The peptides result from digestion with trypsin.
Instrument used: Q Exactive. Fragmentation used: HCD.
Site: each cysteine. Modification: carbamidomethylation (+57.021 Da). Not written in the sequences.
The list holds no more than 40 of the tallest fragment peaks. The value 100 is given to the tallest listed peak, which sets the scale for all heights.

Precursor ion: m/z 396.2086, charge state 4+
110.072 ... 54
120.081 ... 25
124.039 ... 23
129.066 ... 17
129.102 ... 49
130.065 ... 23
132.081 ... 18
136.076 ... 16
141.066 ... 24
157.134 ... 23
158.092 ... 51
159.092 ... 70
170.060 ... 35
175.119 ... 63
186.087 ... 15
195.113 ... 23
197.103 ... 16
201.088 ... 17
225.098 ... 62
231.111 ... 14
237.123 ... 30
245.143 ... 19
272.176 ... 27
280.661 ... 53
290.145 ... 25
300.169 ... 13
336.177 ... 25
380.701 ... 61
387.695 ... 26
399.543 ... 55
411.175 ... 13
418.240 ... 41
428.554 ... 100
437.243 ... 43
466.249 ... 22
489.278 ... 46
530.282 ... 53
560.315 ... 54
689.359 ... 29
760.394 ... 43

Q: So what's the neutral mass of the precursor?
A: Neutral mass: 1580.805 Da; formula: (m/z − 1.00728) × 4.

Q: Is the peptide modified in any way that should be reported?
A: No, there is none to report.

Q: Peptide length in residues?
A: Number of residues: 14.

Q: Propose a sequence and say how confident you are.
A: NALSHWLAEAAKDR
Confidence: almost certain, 99%
Lower-ranked matches: none

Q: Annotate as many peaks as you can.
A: 110.072 -> H immonium | 158.092 -> a2 | 159.092 -> W immonium | 175.119 -> y1 | 186.087 -> b2 | 197.103 -> int. SH-CO | 201.088 -> int. AE | 225.098 -> int. SH | 245.143 -> y4++ | 272.176 -> int. WL-CO | 280.661 -> y5++ | 290.145 -> y2 | 300.169 -> int. WL | 336.177 -> y6-H2O++ | 380.701 -> y7++ | 399.543 -> y10+++ | 411.175 -> int. SHW | 418.240 -> y3 | 428.554 -> y11+++ | 437.243 -> y8++ | 466.249 -> y12+++ | 489.278 -> y4 | 530.282 -> y9++ | 560.315 -> y5 | 689.359 -> y6 | 760.394 -> y7